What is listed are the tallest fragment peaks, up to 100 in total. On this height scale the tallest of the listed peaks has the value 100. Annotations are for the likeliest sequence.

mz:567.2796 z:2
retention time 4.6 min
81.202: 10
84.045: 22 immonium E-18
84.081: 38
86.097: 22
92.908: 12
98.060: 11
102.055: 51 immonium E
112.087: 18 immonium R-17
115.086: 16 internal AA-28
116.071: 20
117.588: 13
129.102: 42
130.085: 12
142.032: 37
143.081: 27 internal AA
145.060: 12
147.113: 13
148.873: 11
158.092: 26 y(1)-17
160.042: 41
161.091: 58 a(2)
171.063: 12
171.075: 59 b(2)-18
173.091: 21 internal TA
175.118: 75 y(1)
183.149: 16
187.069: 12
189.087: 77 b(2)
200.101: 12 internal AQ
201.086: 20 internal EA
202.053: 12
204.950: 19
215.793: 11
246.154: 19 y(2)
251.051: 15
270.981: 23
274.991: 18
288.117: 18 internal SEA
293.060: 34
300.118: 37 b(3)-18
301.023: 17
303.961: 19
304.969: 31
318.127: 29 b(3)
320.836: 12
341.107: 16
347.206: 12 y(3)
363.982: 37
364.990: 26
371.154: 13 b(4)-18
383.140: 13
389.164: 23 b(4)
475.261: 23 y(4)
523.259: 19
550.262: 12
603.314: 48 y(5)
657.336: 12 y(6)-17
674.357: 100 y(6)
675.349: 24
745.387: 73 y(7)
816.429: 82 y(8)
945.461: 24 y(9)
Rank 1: TSEAAAQQTAR
Estimated confidence: 0.99
Theoretical neutral mass: 1132.5473 Da
Error: -2.3 ppm
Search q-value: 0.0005
Protein match: 3-oxoacyl-(Acyl-carrier-protein) reductase (fabG, A0A0K2GHN6)
Position in protein: 36-46
Observed mass: 1132.545 Da
Stretches of unproven order: T1-S2

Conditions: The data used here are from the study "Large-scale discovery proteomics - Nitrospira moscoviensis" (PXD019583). Taxon: Nitrospira moscoviensis. Conditions of this sample: run type: fraction series; strain: M-1; genome: NZ_CP011801.1; material: cells; medium: NOB mineral salts medium with nitrite; setting: membrane bioreactor, steady state; extract: soluble protein fraction, high pH reversed-phase fractionated; fraction: high pH fraction 1. The digestion used trypsin. Analysis was carried out on Q Exactive.